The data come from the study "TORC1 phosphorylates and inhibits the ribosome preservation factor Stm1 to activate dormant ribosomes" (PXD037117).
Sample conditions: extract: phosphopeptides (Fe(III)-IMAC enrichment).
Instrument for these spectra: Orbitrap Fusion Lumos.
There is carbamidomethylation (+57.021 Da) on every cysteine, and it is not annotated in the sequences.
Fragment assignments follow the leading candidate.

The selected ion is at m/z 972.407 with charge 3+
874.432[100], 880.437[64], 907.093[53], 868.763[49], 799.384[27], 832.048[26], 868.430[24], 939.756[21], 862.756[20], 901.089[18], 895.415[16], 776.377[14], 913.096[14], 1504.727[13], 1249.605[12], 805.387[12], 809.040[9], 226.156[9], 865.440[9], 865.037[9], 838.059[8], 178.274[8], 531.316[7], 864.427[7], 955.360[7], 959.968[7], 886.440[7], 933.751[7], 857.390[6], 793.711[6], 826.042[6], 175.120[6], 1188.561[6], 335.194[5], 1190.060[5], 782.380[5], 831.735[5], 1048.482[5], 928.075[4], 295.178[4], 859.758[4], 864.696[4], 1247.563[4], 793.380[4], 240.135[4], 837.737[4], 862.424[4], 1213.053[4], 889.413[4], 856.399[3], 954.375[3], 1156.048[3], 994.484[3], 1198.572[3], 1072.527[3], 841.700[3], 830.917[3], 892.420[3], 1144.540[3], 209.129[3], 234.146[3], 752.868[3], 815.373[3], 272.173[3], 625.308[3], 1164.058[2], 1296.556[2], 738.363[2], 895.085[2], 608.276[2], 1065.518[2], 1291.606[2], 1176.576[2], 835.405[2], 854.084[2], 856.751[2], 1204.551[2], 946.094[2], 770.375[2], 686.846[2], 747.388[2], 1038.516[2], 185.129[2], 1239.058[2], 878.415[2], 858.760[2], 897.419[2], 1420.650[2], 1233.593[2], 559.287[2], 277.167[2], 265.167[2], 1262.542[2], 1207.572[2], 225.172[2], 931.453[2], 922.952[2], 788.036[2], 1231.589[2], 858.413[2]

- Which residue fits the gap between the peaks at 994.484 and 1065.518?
  The separation is 71.034, consistent with alanine (A) at residue mass 71.037.

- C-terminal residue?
  The residue is arginine (R).

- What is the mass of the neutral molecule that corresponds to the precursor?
  2914.199 Da, which is the difference m/z − 1.00728 multiplied by 3.

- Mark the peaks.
  175.120 [y1 +R], 865.440 [y9], 994.484 [y10 +E], 1065.518 [y11 +A], 1249.605 [y13 +PS], 625.308 [y13^2+], 1504.727 [y16 +PGT], 752.868 [y16^2+], 830.917 [y17^2+ +R], 874.432 [y18^2+ +S], 931.453 [y19^2+ +N], 959.968 [y20^2+ +G], 841.700 [y25^3+], 226.156 [b2 +KP], 1231.589 [y13-H2O], 1072.527 [y22-H3PO4^2+], 1213.053 [y25-H3PO4^2+], 1296.556 [y26-H3PO4^2+], 209.129 [b2-NH3], 295.178 [b3-H3PO4], 939.756 [parent-H3PO4^3+]

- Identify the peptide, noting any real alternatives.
  KPS[Phospho]GGS[Phospho]S[Phospho]RGNSRPGTPSAEGGSTSSTLR
Chance of being right: 0.90